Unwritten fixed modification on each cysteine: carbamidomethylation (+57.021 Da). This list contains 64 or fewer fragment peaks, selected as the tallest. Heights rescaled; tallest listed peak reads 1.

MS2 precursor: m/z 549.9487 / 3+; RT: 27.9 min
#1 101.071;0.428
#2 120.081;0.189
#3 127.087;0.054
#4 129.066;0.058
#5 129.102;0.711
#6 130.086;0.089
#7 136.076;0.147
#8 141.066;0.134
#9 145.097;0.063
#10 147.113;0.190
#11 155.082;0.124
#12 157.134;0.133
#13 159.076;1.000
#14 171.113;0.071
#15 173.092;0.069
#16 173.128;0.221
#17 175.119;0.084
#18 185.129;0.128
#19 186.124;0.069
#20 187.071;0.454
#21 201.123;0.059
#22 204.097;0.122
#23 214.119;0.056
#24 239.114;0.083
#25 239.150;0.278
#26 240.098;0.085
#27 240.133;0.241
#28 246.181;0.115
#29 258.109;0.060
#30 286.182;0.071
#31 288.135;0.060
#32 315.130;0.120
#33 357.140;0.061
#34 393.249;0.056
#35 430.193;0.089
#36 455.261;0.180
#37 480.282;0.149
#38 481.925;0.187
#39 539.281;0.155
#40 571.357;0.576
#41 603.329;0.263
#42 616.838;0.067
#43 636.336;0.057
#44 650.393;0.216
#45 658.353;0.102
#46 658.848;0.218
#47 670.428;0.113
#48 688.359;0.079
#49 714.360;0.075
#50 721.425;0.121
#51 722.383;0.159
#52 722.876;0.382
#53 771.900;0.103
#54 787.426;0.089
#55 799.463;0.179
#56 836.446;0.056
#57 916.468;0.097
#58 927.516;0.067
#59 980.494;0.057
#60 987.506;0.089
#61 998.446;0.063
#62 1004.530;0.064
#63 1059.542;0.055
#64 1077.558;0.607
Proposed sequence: DAQQKPGSDAVASFVK [high, 99%]
Modifications: none
Calculated monoisotopic mass: 1646.8264 Da
Precursor error: -1.3 ppm
Backbone bonds with an ion: 11 of 15
Protein: RNA helicase-1 (BN1205_105920, B6KVH6)
Protein positions: 151-166
Order taken from the database: D1-A2, P6-S8, V11-A12
Matched peaks: 101.071 (imm. Q); 120.081 (imm. F); 127.087 (PG-28 internal); 129.102 (y1-18); 130.086 (y1-17); 147.113 (y1); 155.082 (PG internal); 159.076 (a2); 171.113 (AV internal); 187.071 (b2); 246.181 (y2); 315.130 (b3); 357.140 (PGSD internal); 393.249 (y3); 480.282 (y4); 539.281 (y11^2); 603.329 (y12^2); 650.393 (y6); 658.353 (y13-18^2); 658.848 (y13-17^2); 721.425 (y7); 722.383 (y14-18^2); 722.876 (y14-17^2); 836.446 (y8); 998.446 (b10); 1059.542 (y11-18); 1077.558 (y11)

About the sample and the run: This one is from Toxoplasma gondii RH. Conditions of this sample: strain: RH Δku80 TATi; material: tachyzoites; treatment: biotin; dose: 150 µM; time: 24 h; medium: ED1 medium in human foreskin fibroblasts; extract: streptavidin pulldown. The digesting enzyme was trypsin. MS/MS acquired on Q Exactive.